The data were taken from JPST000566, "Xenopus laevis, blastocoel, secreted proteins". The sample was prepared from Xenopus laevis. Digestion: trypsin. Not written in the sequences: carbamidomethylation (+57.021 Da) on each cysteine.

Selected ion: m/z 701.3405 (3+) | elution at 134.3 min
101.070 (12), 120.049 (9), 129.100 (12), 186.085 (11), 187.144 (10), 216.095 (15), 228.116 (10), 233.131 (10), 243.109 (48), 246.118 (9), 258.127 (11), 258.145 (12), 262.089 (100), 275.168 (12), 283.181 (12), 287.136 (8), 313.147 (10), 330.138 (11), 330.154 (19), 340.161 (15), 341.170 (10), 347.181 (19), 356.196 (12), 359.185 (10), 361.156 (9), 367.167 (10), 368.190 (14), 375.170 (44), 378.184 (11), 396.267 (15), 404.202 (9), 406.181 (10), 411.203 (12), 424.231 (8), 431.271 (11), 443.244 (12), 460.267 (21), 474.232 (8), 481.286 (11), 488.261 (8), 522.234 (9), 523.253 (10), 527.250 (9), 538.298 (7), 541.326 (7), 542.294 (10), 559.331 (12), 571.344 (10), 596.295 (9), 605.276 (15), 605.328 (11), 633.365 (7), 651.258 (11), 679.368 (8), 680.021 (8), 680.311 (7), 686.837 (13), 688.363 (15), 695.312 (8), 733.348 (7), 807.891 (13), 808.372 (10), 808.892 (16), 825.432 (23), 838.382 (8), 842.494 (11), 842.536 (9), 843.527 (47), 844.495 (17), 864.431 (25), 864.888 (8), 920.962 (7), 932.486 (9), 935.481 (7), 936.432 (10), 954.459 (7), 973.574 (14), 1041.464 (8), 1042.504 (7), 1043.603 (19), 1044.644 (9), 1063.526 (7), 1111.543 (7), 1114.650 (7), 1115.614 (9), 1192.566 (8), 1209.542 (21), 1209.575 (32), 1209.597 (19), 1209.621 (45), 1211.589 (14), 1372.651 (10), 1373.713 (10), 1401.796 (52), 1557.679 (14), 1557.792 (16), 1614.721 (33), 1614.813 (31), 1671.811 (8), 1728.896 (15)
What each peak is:
101.070,Q immonium
129.100,y1-H2O
243.109,int. GGQ
258.145,y2-NH3
262.089,b3
275.168,y2
347.181,a4
356.196,int. LGGQ
375.170,b4
404.202,y7-H2O(2+)
431.271,y4
460.267,a5
488.261,b5
522.234,int. PASEH
527.250,b6-H2O
538.298,b7-CH4SO
542.294,y5-NH3
559.331,y5
596.295,y11-H2O(2+)
605.276,y11(2+)
686.837,y12(2+)
688.363,y6
695.312,parent-H2O(3+)
807.891,y15(2+)
808.372,y7-NH3
825.432,y7
864.431,y16(2+)
864.888,b17(2+)
920.962,y17(2+)
936.432,y8-H2O
954.459,y8
1041.464,y9
1192.566,y11-NH3
1209.575,y11
1372.651,y12
1557.679,y14
1614.721,y15
Interpretation: GGM(ox)LLGGQYPASEHEQGVQK - 99%
Mods: oxidation on M3 | Formula: C89H140N26O31S | Error: +4.7 ppm | Bond coverage: 14 of 19 | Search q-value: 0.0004 | Residues whose order the peaks leave open: G1-M3, G7-Q8, P10-A11, Q19-K20